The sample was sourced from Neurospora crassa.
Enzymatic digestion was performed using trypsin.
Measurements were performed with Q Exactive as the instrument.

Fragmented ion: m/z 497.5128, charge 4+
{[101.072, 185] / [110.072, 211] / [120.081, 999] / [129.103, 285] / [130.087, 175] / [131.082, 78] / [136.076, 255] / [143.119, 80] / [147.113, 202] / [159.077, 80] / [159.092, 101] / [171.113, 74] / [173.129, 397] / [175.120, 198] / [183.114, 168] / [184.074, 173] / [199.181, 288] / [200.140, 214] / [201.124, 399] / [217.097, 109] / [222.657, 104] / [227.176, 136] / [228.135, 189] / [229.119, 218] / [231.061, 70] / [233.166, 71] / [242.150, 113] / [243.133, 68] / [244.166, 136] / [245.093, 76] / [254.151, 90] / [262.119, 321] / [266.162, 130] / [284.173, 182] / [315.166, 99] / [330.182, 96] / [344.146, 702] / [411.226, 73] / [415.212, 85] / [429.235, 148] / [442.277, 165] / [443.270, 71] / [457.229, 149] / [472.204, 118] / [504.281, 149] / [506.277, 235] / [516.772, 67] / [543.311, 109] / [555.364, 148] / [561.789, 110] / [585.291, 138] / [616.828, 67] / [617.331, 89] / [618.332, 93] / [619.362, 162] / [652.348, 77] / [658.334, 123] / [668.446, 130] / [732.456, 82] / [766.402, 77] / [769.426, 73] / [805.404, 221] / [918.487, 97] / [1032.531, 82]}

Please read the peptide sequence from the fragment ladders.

The precursor ion at m/z 497.5128 carries charge 4+, so its neutral mass is 1986.022 Da.

y-ion ladder, read starting at the C-terminus, from H2O plus a proton (19.018):
y1 147.113: +128.095 = K
y2 284.173: +137.060 = H
y3 415.212: +131.039 = M
y4 543.311: +128.099 = K
y5 658.334: +115.023 = D
y6 805.404: +147.070 = F
y7 918.487: +113.083 = L/I
y8 1032.531: +114.044 = N
Step from the final y ion to the whole peptide (MH+): 954.50 = residues not identified by this step

The b series is read from the N-terminus and starts from a proton (1.007):
b2 229.119: +228.112 = a gap that could be D + L/I, or E + V, or M + P
b3 344.146: +115.027 = D
b4 457.229: +113.083 = L/I
b5 585.291: +128.062 = Q

Between the cleavages of b 585.291 and y 1032.531, by the precursor mass: 370.21 = residues not identified by this step

Sequence with mass gaps: [228.112]DLQ[370.21]NLFDKMHK. Read L as L or I.

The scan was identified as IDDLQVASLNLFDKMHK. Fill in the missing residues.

The gap of 228.112 is ID, calculated 228.111.
The gap of 370.21 is VASL, calculated 370.222.
The whole peptide comes to 1986.024 Da, against 1986.022 measured.

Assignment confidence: almost certain, 99%
Matched peaks: imm(F) at 120.081, b3 at 344.146, a2 at 201.124, y1-18 at 129.103, y6 at 805.404, b2 at 229.119, QV-28 internal at 200.140, imm(H) at 110.072, y1 at 147.113, QV internal at 228.135, imm(Q) at 101.072, y2 at 284.173, y1-17 at 130.087, b4 at 457.229, LFDK internal at 504.281, a4 at 429.235, b5 at 585.291, y2-18 at 266.162, y5 at 658.334, DDLQ internal at 472.204, LQ internal at 242.150, y4 at 543.311, SLN internal at 315.166, y7 at 918.487, y10(2+)+i at 617.331, y3 at 415.212, y8 at 1032.531, VA-28 internal at 143.119, AS internal at 159.077, AS-28 internal at 131.082, y11(2+) at 652.348, VA internal at 171.113, DD internal at 231.061, y10(2+) at 616.828, y8(2+) at 516.772